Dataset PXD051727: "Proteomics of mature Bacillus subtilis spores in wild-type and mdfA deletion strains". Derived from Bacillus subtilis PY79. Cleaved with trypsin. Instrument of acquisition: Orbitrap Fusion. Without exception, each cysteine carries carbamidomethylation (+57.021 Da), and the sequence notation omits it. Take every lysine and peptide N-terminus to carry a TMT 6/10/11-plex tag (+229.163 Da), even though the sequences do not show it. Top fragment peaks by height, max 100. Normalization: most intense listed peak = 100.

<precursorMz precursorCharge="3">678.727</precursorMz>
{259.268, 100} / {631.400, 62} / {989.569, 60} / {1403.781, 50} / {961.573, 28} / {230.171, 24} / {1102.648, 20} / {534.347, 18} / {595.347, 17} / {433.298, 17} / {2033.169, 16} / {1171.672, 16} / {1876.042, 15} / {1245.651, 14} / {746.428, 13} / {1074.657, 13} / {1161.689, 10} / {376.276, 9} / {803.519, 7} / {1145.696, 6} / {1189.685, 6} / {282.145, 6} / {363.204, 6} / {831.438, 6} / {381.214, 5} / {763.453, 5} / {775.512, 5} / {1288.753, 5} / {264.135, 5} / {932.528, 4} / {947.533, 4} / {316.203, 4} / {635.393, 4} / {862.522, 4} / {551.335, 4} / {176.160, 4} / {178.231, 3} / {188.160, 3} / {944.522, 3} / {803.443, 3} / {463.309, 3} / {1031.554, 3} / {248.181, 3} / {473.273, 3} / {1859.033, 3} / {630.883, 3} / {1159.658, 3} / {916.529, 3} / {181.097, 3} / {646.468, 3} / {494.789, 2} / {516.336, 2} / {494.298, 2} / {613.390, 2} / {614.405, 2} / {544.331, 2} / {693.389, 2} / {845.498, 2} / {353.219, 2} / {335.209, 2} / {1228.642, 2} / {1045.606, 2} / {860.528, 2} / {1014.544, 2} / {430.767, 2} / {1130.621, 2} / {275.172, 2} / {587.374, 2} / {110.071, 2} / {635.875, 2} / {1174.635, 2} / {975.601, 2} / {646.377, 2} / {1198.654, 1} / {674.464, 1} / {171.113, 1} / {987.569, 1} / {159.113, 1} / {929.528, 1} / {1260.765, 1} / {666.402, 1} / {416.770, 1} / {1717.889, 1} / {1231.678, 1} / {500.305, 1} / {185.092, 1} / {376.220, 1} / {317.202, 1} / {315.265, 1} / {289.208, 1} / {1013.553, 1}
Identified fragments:
y1+ 376.28
y2+ 433.30
y3+ 534.35
y4+ 631.40
y4++ 316.20
y5+ 746.43
y6+ 845.50
y7+ 932.53
y8+ 1045.61
y10+ 1231.68
b1+ 317.20
b2+ 674.46
b4+ 860.53
b4++ 430.77
b5+ 989.57
b6+ 1102.65
b7+ 1189.69
b7++ 595.35
b8+ 1288.75
b9+ 1403.78
y3-H2O+ 516.34
y4-H2O+ 613.39
b7-H2O+ 1171.67
b8-H2O++ 635.88
b9-H2O++ 693.39
a1+ 289.21
a2+ 646.47
a3+ 775.51
a5+ 961.57
a6+ 1074.66
a7+ 1161.69
a8+ 1260.77
internal-KEG 544.33
tag ion 230.17
Candidate: SKEGEISVDPTGK
Certainty: 0.99
PTMs: only the fixed ones
Elemental formula: C80[13C]12H155N18[15N]3O29
Bonds covered: 12 of 12
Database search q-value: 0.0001
Species: Bacillus subtilis
Measured neutral mass: 2033.159 Da